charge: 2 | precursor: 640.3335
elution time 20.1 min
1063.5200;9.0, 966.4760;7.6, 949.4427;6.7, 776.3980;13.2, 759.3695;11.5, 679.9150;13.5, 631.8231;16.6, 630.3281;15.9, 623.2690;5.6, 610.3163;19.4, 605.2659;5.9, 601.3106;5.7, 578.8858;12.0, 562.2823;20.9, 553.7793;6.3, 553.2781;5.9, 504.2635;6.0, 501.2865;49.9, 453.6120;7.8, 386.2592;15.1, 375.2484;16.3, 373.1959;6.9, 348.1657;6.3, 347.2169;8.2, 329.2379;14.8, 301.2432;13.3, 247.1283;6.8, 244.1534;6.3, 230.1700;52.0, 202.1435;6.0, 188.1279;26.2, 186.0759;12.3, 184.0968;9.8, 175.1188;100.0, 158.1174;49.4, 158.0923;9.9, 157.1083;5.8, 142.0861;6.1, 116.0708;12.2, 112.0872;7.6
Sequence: (tmt)-VGDEEW(kyn)RR
Assignment confidence: 0.90
Elemental formula: C51[13C]4H87N16[15N]O18 | Theoretical neutral mass: 1278.6520 Da | Precursor error: +0.4 ppm | Share of listed intensity explained: 54% | Backbone bonds with an ion: 7 of 7 | Measured neutral mass: 1278.652 Da
Labelled peaks:
1063.5200;9.0 <unassigned>, 966.4760;7.6 <unassigned>, 949.4427;6.7 <b6+>, 776.3980;13.2 <unassigned>, 759.3695;11.5 <b5+>, 679.9150;13.5 <unassigned>, 631.8231;16.6 <precursor-NH3++>, 630.3281;15.9 <b4+>, 623.2690;5.6 <unassigned>, 610.3163;19.4 <unassigned>, 605.2659;5.9 <int. EEW(kyn)R>, 601.3106;5.7 <unassigned>, 578.8858;12.0 <unassigned>, 562.2823;20.9 <unassigned>, 553.7793;6.3 <b7++ M+1>, 553.2781;5.9 <b7++>, 504.2635;6.0 <y3-NH3+>, 501.2865;49.9 <b3+>, 453.6120;7.8 <unassigned>, 386.2592;15.1 <b2+>, 375.2484;16.3 <unassigned>, 373.1959;6.9 <unassigned>, 348.1657;6.3 <unassigned>, 347.2169;8.2 <unassigned>, 329.2379;14.8 <b1+>, 301.2432;13.3 <a1+>, 247.1283;6.8 <unassigned>, 244.1534;6.3 <unassigned>, 230.1700;52.0 <whole tag>, 202.1435;6.0 <unassigned>, 188.1279;26.2 <unassigned>, 186.0759;12.3 <unassigned>, 184.0968;9.8 <unassigned>, 175.1188;100.0 <y1+>, 158.1174;49.4 <unassigned>, 158.0923;9.9 <y1-NH3+>, 157.1083;5.8 <y1-H2O+>, 142.0861;6.1 <unassigned>, 116.0708;12.2 <unassigned>, 112.0872;7.6 <imm R-NH3>

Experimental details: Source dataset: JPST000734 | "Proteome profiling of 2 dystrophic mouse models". The sample was taken from Mus musculus. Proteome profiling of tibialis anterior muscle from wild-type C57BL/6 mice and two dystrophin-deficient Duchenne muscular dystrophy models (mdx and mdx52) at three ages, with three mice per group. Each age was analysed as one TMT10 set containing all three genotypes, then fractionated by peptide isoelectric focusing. Proteins were cut into peptides with trypsin. The instrument was Q Exactive, and the fragmentation method was HCD.